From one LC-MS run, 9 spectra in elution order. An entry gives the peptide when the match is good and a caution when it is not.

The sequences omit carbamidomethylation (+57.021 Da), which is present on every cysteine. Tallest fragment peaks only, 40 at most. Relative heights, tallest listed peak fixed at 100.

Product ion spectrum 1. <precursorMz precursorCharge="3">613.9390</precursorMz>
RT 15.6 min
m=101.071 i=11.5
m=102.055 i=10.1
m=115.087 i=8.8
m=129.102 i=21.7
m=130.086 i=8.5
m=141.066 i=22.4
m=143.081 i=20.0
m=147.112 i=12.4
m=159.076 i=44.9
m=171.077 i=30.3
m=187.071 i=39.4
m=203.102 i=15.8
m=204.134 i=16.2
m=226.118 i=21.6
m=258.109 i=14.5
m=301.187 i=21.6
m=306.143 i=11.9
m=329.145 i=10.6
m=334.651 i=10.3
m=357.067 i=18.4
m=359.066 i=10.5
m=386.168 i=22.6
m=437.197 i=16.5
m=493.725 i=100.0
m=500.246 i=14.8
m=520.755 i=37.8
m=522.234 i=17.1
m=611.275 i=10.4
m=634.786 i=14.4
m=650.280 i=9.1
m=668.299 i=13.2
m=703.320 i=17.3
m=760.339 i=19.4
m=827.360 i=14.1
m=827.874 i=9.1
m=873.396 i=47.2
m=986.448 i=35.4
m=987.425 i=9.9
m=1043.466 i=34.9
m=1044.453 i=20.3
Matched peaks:
  101.071 Imm-Q
  102.055 Imm-E
  129.102 y1-H2O
  130.086 y1-NH3
  143.081 internal P[Oxidation]G-CO
  147.112 y1
  159.076 a2
  171.077 internal P[Oxidation]G
  187.071 b2
  204.134 y2
  226.118 internal PQ
  258.109 internal P[Oxidation]GS
  329.145 internal P[Oxidation]GSA
  386.168 internal P[Oxidation]GSAG
  437.197 y9(2+)
  493.725 y10(2+)
  522.234 y11(2+)
  634.786 y13(2+)
  703.320 y7
  760.339 y8
  827.360 y18(2+)
  873.396 y9
  986.448 y10
  1043.466 y11
Potential peptides:
1. GEP[Oxidation]GSAGPQGP[Oxidation]P[Oxidation]GPSGEEGK - 0.35

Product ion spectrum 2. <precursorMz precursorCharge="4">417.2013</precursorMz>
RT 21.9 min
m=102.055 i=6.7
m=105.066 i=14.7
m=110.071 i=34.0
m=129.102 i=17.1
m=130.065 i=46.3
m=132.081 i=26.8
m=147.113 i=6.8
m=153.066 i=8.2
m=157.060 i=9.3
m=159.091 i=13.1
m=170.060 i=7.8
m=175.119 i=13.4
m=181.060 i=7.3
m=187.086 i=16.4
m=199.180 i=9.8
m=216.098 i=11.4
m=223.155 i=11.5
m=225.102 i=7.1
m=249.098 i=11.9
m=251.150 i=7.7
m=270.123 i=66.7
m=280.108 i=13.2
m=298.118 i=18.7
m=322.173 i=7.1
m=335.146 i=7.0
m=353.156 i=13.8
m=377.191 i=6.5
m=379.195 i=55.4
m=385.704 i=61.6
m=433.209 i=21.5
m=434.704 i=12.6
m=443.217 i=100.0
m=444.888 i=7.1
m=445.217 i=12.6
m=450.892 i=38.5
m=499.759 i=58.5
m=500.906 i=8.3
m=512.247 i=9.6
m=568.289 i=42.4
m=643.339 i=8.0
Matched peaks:
  102.055 a1
  110.071 Imm-H
  159.091 Imm-W
  175.119 y1
  216.098 internal SQ
  223.155 internal HI-CO
  251.150 internal HI
  298.118 b2-H2O
  335.146 internal SQH-H2O
  353.156 internal SQH
  377.191 y7-NH3(2+)
  379.195 y10(3+)
  385.704 y7(2+)
  434.704 y8-NH3(2+)
  443.217 y8(2+)
  450.892 y12(3+)
  499.759 y9(2+)
  568.289 y10(2+)
Potential peptides:
1. EWSQHIN[Deamidated]GASHSRR - 0.90
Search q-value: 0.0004
Order not fixed by the main ion series: E1-W2, S3-Q4, G8-R13

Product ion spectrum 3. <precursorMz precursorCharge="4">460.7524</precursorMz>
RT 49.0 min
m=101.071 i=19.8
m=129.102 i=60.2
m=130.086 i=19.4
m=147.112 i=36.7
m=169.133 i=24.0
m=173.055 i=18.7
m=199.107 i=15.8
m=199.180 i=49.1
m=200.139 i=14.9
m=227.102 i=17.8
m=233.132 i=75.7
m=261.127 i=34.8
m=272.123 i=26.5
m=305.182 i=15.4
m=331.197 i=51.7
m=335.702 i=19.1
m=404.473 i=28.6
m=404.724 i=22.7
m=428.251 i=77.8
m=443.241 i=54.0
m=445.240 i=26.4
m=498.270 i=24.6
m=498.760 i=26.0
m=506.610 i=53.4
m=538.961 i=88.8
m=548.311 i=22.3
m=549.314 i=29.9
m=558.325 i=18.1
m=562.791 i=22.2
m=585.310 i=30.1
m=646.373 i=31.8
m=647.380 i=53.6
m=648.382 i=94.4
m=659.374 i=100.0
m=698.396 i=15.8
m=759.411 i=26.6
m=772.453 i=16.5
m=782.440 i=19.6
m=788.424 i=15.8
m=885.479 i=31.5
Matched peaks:
  101.071 Imm-Q
  129.102 y1-H2O
  130.086 y1-NH3
  147.112 y1
  200.139 a2
  404.724 b7-H2O(2+)
  443.241 y8(2+)
  498.270 b4
  498.760 y9-NH3(2+)
  562.791 y10-NH3(2+)
  585.310 b5
  659.374 y6
  698.396 b6
  788.424 y7
  885.479 y8
Potential peptides:
1. NIRNSLQQPEGIDRAK with an M+1 precursor - 0.90
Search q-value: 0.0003
Order not fixed by the main ion series: N1-N4, G11-A15

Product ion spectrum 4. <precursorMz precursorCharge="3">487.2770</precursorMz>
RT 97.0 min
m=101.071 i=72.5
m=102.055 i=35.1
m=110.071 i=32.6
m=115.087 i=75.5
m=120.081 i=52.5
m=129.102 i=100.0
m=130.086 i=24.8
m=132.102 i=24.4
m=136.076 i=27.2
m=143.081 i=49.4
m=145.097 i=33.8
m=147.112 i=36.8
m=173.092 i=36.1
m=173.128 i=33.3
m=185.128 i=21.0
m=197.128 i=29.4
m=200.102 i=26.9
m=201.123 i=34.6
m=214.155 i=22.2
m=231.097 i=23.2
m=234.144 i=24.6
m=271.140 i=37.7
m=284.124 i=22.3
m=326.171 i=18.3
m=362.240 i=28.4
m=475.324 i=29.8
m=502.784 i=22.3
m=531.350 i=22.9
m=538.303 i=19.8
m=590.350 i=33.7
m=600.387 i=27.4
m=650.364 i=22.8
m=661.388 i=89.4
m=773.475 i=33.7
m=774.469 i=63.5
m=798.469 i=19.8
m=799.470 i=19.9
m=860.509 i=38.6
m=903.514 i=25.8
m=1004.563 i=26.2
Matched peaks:
  101.071 Imm-Q
  102.055 Imm-E
  115.087 a2
  129.102 y1-H2O
  130.086 y1-NH3
  143.081 b2
  145.097 internal AT-CO
  147.112 y1
  173.092 internal AT
  185.128 internal LA
  200.102 internal AQ
  231.097 internal TE
  234.144 y2
  271.140 b3
  362.240 y3
  475.324 y4
  502.784 y9(2+)
  538.303 y10(2+)
  590.350 y5
  650.364 y12-NH3(2+)
  661.388 y6
  774.469 y7
  903.514 y8
  1004.563 y9
Potential peptides:
1. AAQLATEIADIKSK with an M+1 precursor - 0.99
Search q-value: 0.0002
Order not fixed by the main ion series: none

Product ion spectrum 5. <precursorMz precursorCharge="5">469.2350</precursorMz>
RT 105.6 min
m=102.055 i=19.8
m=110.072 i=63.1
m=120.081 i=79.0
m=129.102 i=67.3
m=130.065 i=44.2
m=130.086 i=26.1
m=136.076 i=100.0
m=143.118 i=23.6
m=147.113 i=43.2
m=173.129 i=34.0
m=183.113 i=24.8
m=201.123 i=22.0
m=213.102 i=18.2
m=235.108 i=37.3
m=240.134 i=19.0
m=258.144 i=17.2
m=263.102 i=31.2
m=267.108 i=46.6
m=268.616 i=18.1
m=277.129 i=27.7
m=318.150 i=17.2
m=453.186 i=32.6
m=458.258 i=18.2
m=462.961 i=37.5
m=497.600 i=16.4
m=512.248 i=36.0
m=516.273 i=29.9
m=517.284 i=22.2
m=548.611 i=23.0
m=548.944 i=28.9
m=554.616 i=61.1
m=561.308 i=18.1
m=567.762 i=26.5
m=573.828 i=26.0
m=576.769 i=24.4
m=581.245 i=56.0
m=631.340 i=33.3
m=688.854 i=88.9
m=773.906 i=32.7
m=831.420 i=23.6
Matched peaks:
  102.055 Imm-E
  110.072 Imm-H
  129.102 y1-H2O
  130.086 y1-NH3
  147.113 y1
  258.144 y2-H2O
  267.108 b2
  453.186 b3
  516.273 y14(3+)
  517.284 y9(2+)
  554.616 y15(3+)
  573.828 y10(2+)
  581.245 b4
  631.340 y11(2+)
  688.854 y12(2+)
  773.906 y14(2+)
  831.420 y15(2+)
Potential peptides:
1. HEWQVN[Deamidated]GLDDIKDRSTLGEK with an M+1 precursor - 0.90
Order not fixed by the main ion series: H1-E2, G7-L8, K12-E19

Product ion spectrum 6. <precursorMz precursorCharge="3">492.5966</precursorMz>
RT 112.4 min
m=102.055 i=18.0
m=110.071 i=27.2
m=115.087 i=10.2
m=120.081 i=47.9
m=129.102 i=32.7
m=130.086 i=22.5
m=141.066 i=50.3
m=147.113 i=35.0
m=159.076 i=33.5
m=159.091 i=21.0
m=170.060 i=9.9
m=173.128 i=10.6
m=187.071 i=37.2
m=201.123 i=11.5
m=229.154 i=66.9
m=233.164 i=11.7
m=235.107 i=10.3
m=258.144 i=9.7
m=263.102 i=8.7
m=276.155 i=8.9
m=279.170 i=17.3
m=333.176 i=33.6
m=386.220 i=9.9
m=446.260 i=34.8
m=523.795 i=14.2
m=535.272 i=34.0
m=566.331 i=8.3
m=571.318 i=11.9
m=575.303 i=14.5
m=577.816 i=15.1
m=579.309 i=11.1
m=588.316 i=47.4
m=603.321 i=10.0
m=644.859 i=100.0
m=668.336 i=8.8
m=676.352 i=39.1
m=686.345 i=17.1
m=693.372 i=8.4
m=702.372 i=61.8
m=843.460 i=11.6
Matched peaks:
  102.055 Imm-E
  129.102 y1-H2O
  130.086 y1-NH3
  147.113 y1
  201.123 y2-NH3
  575.303 y5
Potential peptides:
1. VSKTGAEGAVLDEAK with an M+1 precursor - 0.60
2. TLVWSEKEQVEK - 0.05
Different peptides fit this precursor.

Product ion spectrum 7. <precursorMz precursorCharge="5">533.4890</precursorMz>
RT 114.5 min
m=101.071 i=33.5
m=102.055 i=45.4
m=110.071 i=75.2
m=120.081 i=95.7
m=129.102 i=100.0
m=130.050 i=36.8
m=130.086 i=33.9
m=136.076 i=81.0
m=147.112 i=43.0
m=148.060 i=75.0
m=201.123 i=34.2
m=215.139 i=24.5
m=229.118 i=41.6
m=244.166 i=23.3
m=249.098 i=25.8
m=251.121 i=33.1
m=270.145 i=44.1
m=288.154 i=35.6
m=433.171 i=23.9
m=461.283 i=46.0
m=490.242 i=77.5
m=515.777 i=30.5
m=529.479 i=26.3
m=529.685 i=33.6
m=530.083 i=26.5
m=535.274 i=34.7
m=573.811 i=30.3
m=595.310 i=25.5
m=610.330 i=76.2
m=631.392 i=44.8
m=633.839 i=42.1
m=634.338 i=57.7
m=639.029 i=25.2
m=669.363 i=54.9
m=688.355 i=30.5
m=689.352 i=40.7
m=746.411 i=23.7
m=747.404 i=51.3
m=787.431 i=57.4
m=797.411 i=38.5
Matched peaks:
  101.071 a1
  102.055 Imm-E
  110.071 Imm-H
  120.081 Imm-F
  129.102 y1-H2O
  130.086 y1-NH3
  147.112 y1
  461.283 y4
  515.777 y9(2+)
  529.479 parent-H2O(5+)
  529.685 parent-NH3(5+)
  535.274 b9(2+)
  595.310 b5-H2O
  631.392 y6
  633.839 y11(2+)
  634.338 b11(2+)
  689.352 y12-NH3(2+)
  746.411 y7
  747.404 y13(2+)
Potential peptides:
1. QEILENKDVVVQHVHFDGLGRTK with an M+2 precursor - 0.90
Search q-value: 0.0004
Order not fixed by the main ion series: Q1-V9, H13-V14, H15-F16, G18-L19, G20-T22

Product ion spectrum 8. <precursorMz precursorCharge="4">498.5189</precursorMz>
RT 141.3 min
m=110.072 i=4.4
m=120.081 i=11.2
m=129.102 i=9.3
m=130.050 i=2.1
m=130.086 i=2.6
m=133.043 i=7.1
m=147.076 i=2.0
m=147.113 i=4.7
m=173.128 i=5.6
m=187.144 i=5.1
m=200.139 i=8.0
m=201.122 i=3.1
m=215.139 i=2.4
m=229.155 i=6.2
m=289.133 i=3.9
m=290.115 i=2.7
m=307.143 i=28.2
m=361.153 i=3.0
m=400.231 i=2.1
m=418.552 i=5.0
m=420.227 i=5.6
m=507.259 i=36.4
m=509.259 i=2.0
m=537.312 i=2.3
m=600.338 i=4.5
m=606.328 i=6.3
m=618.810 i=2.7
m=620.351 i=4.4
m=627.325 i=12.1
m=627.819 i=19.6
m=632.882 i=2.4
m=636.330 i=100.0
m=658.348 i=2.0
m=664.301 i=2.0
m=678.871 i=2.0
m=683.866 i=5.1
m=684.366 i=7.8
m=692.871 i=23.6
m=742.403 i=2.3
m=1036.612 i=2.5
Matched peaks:
  129.102 y1-H2O
  130.086 y1-NH3
  133.043 Imm-C(cam)
  147.113 y1
  173.128 internal LS-CO
  201.122 internal LS
  289.133 y2-H2O
  290.115 y2-NH3
  307.143 y2
  361.153 internal SIC
  420.227 y3
  507.259 y4
  606.328 y5
  627.325 b10-H2O(2+)
  627.819 b10-NH3(2+)
  636.330 b10(2+)
  683.866 b11-H2O(2+)
  684.366 b11-H2O(2+)+i
  692.871 b11(2+)
  742.403 b12(2+)
Potential peptides:
1. QIRLCRELSDLVSICK with an M+1 precursor - 0.90
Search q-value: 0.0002
Order not fixed by the main ion series: Q1-D10

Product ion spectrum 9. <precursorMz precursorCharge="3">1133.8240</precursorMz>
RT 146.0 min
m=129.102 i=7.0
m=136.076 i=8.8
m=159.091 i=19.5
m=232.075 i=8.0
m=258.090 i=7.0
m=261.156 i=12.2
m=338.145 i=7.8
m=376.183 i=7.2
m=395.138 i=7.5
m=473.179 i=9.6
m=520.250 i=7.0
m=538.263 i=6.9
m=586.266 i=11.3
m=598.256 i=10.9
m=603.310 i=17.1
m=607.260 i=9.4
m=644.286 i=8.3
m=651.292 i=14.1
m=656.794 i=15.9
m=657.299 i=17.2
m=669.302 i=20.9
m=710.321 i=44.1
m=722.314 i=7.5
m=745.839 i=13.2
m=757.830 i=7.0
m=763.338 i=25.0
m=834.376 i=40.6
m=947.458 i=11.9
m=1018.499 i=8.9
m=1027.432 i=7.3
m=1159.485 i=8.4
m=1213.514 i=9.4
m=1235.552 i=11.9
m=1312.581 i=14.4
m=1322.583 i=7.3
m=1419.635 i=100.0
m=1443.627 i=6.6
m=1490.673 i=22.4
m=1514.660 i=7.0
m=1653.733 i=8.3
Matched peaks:
  129.102 y1-H2O
  136.076 Imm-Y
  159.091 Imm-W
  232.075 internal AC
  258.090 internal PC
  261.156 y2
  338.145 b3
  376.183 y3
  395.138 internal CAY
  473.179 internal PSGCA
  520.250 b5-H2O
  538.263 b5
  586.266 internal PSGCAI
  598.256 b10-H2O(2+)
  603.310 y6
  607.260 b10(2+)
  644.286 internal PCTWV
  651.292 b6-H2O
  656.794 b11(2+)
  657.299 b11(2+)+i
  669.302 b6
  710.321 y14(2+)
  722.314 b12(2+)
  745.839 y15(2+)
  757.830 b13(2+)
  763.338 y7
  834.376 y8
  947.458 y9
  1018.499 y10
  1027.432 b9
  1213.514 b10
  1235.552 y12
  1312.581 b11
  1322.583 y13
  1419.635 y14
  1443.627 b12
  1490.673 y15
  1514.660 b13
  1653.733 y16
Potential peptides:
1. EHAVTMPCTWVMACAYAPSGCAIACGGLDNK with an M+1 precursor - 0.99
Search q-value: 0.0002
Order not fixed by the main ion series: E1-A3, V4-T5, P7-T9, C14-A15, G20-C21, G26-L28, N30-K31

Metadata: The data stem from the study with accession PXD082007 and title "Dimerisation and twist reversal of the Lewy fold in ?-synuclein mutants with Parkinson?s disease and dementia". Sample organism: Homo sapiens. Recorded for this sample: material: brain; extract: sarkosyl-insoluble fraction; method: label-free LC-MS/MS, Q Exactive Plus. The proteins were cleaved with trypsin. Note that fragmentation was by HCD.